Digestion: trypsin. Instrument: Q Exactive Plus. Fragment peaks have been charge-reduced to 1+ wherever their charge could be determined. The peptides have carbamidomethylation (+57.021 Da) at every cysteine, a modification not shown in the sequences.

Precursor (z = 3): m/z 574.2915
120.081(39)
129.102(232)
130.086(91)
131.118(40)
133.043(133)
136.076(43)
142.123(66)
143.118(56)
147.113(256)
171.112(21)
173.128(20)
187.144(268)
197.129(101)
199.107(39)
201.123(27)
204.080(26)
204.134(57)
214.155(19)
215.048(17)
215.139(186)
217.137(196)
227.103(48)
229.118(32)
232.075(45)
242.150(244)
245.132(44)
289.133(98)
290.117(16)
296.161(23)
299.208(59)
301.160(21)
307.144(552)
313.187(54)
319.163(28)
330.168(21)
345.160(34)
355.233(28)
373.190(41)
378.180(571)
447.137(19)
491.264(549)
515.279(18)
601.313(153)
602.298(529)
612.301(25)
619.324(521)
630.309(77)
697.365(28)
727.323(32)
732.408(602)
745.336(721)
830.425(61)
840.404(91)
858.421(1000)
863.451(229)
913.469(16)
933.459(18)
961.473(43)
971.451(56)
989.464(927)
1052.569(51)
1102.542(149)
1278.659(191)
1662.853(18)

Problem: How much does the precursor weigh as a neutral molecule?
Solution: Mass (neutral) 1719.853 Da, computed as (m/z − 1.00728) × 3.

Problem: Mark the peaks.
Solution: 147.113 is y1 +K, 307.144 is y2 +C, 378.180 is y3 +A, 491.264 is y4 +L, 619.324 is y5 +Q, 732.408 is y6 +I, 863.451 is y7 +M, 299.208 is b3 +KGL, 515.279 is b5 +SE, 630.309 is b6 +D, 745.336 is b7 +D, 858.421 is b8 +L, 989.464 is b9 +M, 1102.542 is b10 +I, 129.102 is y1-H2O, 130.086 is y1-NH3, 289.133 is y2-H2O, 290.117 is y2-NH3, 602.298 is y5-NH3, 612.301 is b6-H2O, 727.323 is b7-H2O, 840.404 is b8-H2O, 971.451 is b9-H2O, 830.425 is a8, 961.473 is a9, 143.118 is int(GL-CO), 171.112 is int(GL), 173.128 is int(LS-CO), 201.123 is int(LS), 204.080 is int(AC-CO), 214.155 is int(IQ-CO), 217.137 is int(LM-CO), 229.118 is int(DL), 232.075 is int(AC), 242.150 is int(IQ), 245.132 is int(LM), 313.187 is int(QLA), 330.168 is int(LSE), 345.160 is int(LAC), 355.233 is int(IQL), 373.190 is int(MIQ), 447.137 is int(SEDD), 133.043 is imm(C(cam))

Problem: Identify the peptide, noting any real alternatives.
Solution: KGLSEDDLMIQLACK (prob. 0.99)

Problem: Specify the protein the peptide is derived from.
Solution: Zinc-ribbon domain-containing protein (NVIE_018880, A0A060HRI8), residues 219 to 233.

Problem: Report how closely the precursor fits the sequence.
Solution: From the calculated m/z, 574.2918, an error of -0.5 ppm follows.